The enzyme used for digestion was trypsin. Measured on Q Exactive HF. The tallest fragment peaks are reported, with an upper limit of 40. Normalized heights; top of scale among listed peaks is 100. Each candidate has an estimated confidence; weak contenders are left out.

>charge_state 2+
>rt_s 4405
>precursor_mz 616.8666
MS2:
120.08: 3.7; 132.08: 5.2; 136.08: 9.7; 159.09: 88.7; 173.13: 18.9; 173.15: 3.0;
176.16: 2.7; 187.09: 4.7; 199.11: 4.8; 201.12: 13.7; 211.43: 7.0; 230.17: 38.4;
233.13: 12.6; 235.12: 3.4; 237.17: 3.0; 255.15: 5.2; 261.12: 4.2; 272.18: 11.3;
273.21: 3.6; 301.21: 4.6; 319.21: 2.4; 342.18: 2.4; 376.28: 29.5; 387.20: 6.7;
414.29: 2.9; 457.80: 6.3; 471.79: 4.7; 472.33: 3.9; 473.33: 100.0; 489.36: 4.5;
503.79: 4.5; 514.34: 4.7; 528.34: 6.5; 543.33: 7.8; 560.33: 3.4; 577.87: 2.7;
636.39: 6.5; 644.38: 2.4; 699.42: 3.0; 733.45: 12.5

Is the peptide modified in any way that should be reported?
Yes - a TMT 6/10/11-plex tag on K8.

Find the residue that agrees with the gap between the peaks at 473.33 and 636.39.
Gap 163.06: tyrosine (Y), residue mass 163.06.

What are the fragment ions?
* 376.28 = y1 +K[+229.1629]
* 473.33 = y2 +P
* 636.39 = y3 +Y
* 733.45 = y4 +P
* 201.12 = b2 +TV
* 387.20 = b3 +W
* 173.13 = a2
* 233.13 = int(PY-CO)
* 261.12 = int(PY)
* 136.08 = Y immonium
* 159.09 = W immonium
* 230.17 = tag ion

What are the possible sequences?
{"TVWIPYPK[+229.1629]": "99%"}

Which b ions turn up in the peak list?
b2 and b3.